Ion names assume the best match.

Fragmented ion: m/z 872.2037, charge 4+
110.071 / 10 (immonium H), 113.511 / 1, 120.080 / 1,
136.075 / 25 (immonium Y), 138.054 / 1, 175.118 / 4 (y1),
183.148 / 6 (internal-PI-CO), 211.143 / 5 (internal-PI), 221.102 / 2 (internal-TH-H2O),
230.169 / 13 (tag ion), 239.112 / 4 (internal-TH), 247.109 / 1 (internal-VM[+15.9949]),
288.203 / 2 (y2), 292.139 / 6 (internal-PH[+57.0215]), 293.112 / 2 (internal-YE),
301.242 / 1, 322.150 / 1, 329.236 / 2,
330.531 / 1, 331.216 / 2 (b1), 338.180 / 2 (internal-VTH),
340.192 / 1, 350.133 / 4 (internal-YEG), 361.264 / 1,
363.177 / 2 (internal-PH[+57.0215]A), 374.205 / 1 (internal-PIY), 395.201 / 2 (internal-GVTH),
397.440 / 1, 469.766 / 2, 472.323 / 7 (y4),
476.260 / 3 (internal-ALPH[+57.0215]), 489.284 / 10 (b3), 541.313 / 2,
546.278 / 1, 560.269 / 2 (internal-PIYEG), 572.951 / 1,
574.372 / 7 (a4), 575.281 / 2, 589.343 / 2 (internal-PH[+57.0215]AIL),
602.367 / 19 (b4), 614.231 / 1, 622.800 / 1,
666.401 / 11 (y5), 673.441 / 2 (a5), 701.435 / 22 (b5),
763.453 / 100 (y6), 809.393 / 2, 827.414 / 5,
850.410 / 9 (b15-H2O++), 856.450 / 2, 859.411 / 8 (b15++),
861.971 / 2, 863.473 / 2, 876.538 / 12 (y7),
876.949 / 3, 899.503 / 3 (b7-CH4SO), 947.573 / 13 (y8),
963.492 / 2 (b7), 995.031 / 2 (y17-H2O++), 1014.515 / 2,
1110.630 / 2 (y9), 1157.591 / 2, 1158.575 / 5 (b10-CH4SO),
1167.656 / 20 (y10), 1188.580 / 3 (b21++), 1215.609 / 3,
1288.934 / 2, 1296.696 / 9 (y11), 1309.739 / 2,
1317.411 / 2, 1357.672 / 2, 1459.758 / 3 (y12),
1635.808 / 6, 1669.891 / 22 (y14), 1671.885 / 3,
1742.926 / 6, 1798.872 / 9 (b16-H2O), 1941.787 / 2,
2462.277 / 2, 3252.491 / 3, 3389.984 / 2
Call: [+229.1629]-TTGIVM[+15.9949]DSGDGVTHTVPIYEGYALPH[+57.0215]AILR, probability 90%
Monoisotopic mass: 3484.7863 Da
Precursor mass error: -0.2 ppm
Intensity explained: 84%
Backbone bonds with an ion: 18 of 29
Order not shown by the fragments: T2-G3, M6-D7, S8-T15, P17-I18, A27-I28

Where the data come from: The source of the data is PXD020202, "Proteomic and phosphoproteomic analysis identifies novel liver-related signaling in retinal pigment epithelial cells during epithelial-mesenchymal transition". The specimen is from Homo sapiens. Experimental condition: strain: hiPSC-derived retinal pigment epithelium (from IMR-90 fibroblast iPSCs); material: cells. Proteolysis: trypsin. Analysis was carried out on Q Exactive. Fragment m/z values are singly charged equivalents where a charge could be assigned, and as recorded otherwise.